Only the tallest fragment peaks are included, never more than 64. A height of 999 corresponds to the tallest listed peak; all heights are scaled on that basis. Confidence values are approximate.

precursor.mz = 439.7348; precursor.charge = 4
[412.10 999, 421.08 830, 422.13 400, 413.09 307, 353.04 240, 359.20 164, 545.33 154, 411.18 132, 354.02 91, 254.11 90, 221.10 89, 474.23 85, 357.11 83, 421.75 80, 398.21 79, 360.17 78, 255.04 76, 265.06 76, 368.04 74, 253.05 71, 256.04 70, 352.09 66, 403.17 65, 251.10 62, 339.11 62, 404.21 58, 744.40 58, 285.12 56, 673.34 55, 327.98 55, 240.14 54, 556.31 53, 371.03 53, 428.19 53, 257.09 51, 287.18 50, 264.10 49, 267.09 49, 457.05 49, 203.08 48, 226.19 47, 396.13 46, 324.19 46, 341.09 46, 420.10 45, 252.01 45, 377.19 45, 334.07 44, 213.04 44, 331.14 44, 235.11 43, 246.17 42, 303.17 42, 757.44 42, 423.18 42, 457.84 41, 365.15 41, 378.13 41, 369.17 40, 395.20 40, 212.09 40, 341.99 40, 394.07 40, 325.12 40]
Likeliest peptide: M[+15.9949]HLAGKTEQAKADLAR, confident
Elemental formula: C73H126N24O24S; Monoisotopic mass: 1754.9098 Da; Error: +0.2 ppm; Explained intensity: 13%; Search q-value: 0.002; Source protein: 28 kDa heat- and acid-stable phosphoprotein (PDAP1, Q13442); Species: Homo sapiens; Measured neutral mass: 1754.910 Da; Order not shown by the fragments: M1-H2, A4-G5, K6-Q9, A15-R16
Ion assignments: y2 at 246.17 | b2 at 285.12 | y3 at 359.20 | b3 at 398.21 | y11(3+) at 411.18 | y4 at 474.23 | y5 at 545.33 | y6 at 673.34 | y7 at 744.40

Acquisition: The sample analysed here came from Homo sapiens. Proximity labeling with split TurboID in HEK293A cells co-transfected with NTD-RRP1B and CTD-PP1g, labeled with biotin for 4 h, to identify proteins near the RRP1B–PP1γ complex. Biotinylated proteins were affinity-purified and either digested on-bead or separated by SDS-PAGE. Experimental condition: strain: HEK293A; material: cells; genotype: co-transfected NTD-RRP1B and CTD-PP1g split TurboID; treatment: biotin labeling; time: 4 h biotin labeling; extract: streptavidin affinity purification, on-bead digestion. Proteins were subjected to digestion with trypsin. These are HCD spectra acquired on LTQ Orbitrap. Fragment masses are of low resolution, good to about 0.5 m/z.